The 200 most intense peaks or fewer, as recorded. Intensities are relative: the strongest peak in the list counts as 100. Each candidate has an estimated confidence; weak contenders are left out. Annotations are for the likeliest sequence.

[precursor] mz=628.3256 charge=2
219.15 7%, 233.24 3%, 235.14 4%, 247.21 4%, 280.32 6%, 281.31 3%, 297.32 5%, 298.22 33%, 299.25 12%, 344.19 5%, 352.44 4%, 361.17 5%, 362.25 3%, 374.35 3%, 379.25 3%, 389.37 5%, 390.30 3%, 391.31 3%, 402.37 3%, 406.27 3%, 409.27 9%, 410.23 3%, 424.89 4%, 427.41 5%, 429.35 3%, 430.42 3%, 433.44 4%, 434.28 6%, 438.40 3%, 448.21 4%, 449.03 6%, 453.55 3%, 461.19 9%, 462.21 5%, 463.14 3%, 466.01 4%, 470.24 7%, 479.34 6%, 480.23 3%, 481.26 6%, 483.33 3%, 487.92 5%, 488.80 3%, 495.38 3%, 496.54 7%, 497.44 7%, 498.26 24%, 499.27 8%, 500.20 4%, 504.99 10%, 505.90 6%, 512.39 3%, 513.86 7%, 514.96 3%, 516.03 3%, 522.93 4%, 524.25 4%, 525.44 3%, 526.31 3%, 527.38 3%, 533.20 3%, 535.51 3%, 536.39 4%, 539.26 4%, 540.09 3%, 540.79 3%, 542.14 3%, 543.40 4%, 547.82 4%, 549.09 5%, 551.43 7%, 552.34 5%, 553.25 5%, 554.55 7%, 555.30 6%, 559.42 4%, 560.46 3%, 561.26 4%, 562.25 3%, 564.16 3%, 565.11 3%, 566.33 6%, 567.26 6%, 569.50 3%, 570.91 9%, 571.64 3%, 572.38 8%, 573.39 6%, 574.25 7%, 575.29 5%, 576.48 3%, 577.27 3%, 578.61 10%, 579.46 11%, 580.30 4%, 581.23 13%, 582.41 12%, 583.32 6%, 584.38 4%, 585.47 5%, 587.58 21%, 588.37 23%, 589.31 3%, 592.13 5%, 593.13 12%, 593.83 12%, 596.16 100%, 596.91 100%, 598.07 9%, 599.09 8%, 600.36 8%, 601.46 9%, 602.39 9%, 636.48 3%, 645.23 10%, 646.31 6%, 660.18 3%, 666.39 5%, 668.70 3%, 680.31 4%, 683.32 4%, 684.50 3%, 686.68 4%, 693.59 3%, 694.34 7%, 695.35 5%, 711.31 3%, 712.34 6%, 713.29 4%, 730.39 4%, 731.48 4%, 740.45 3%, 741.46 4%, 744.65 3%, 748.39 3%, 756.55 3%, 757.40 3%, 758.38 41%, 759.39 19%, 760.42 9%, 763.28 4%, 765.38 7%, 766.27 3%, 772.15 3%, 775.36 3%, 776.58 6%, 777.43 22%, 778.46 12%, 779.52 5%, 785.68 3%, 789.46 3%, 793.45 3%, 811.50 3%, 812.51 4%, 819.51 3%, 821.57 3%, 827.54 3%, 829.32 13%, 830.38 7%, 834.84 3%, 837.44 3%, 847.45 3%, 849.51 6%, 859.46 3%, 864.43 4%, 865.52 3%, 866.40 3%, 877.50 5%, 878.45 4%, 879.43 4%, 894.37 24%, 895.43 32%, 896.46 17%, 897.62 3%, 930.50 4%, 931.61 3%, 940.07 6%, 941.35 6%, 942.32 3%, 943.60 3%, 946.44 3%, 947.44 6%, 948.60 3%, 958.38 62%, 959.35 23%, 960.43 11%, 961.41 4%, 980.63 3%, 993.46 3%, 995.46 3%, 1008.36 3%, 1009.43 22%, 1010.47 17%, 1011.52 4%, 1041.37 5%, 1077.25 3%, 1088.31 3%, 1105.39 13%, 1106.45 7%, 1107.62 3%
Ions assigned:
  958.38 b8
  758.38 y6
  298.22 y2
  895.43 y7
  498.26 y4
  959.35 b8 13C
  1009.43 y8
  759.39 y6 13C
  1010.47 y8 13C
  896.46 y7 13C
  1105.39 b9
  829.32 b7
  645.23 b5
  409.27 y3-H2O
  499.27 y4 13C
  830.38 b7 13C
  1106.45 b9 13C
  361.17 b3
Best match: M[+15.9949]VNHFIAEFK[+4.0251] (near certain, 99%)
Modified residues: oxidation on M1 and a SILAC label on K10; Molecular formula: C58H82[2H]4N14O15S; Theoretical neutral mass: 1254.6369 Da; Mass error: -0.2 ppm; Backbone bonds with an ion: 8 of 9; From protein: Heat shock cognate 71 kDa protein (HSPA8, P11142); Position in protein: 237-246; Observed mass: 1254.637 Da

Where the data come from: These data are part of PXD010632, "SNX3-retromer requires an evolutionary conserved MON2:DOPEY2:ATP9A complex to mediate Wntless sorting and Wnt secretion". Organism(s): Homo sapiens. Experimental condition: strain: RPE-1; material: cell lysate; extract: GFP nanotrap immunoprecipitation; silac channels: GFP (light), GFP-SNX3 (medium), GFP-SNX12 (heavy). Proteins were proteolysed with trypsin. Acquisition details: instrument LTQ Orbitrap Velos, fragmentation CID. MS2 resolution: low (0.5 m/z tolerance).